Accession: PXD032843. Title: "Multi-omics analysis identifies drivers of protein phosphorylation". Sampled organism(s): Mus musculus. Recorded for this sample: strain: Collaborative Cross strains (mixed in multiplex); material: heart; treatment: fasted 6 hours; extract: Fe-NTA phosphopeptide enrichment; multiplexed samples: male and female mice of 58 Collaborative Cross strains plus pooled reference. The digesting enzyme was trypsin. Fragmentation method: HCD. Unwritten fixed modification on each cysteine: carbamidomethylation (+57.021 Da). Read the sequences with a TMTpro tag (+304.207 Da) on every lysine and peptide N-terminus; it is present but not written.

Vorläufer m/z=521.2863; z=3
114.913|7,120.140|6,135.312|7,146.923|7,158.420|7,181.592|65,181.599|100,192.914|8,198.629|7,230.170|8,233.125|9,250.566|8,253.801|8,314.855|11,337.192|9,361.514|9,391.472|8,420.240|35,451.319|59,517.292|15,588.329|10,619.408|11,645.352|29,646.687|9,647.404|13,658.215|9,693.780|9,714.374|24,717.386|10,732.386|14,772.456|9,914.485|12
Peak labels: 451.32 is y1 +K, 717.39 is y3 +S[+79.9663]V, 420.24 is b1 +D, 517.29 is b2 +P, 588.33 is b3 +A, 645.35 is b4 +G, 732.39 is b5 +S, 619.41 is y3-H3PO4, 714.37 is b5-H2O, 914.49 is b7-H3PO4
Proposed sequence: DPAGSIS[+79.9663]VK
Assignment confidence: 99%
Formula: C53[13C]14H115N12[15N]4O23P
Monoisotopic mass: 1560.8410 Da
Error: -2.5 ppm
Share of listed intensity explained: 40%
Species: Mus musculus
Order taken from the database: S7-V8